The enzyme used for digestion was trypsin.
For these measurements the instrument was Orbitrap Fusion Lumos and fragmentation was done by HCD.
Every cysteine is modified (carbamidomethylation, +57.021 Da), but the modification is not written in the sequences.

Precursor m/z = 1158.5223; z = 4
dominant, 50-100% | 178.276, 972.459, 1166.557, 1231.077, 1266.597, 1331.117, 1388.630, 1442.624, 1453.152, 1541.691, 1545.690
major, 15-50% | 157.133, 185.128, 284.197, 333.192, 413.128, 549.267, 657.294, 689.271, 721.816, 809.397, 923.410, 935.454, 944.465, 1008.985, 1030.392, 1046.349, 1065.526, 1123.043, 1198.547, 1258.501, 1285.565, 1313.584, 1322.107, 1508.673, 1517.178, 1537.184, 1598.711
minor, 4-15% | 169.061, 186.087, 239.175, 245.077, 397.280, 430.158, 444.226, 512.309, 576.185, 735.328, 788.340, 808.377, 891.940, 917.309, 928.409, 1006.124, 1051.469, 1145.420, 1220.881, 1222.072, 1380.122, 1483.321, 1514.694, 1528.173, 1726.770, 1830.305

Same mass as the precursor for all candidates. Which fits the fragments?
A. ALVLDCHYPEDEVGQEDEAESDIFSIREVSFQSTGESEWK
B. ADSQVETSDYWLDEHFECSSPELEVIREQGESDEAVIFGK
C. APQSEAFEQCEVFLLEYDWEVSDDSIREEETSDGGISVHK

The answer is A. A count of matched b and y ions gives 35 for A, 0 for B and 0 for C.

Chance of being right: 99%
Fragment annotation:
1442.62	b12
1388.63	y24++
1541.69	b13
1266.60	y22++
972.46	b8
1231.08	y21++
1166.56	y20++
1453.15	y25++
1545.69	y27++
1331.12	y23++
284.20	b3
185.13	b2
721.82	b12++
157.13	a2
1313.58	b11
333.19	y2
549.27	y4
1598.71	b14
1008.99	y17++
923.41	y8
1198.55	b10
809.40	b7
935.45	y16++
1065.53	y18++
1537.18	y27-NH3++
1123.04	y19++
1285.57	y11
657.29	b11++
1508.67	y26-NH3++
1322.11	y23-H2O++
944.47	a8
1517.18	y26++
186.09	int(GQ)
245.08	int(ED)
735.33	y6
1051.47	y9
1222.07	y21-H2O++
397.28	b4
1726.77	b15
1380.12	y24-NH3++
512.31	b5
928.41	b16++
576.19	int(DCHY)
430.16	int(GQED)
1830.31	y32++
891.94	y15++
444.23	y3-H2O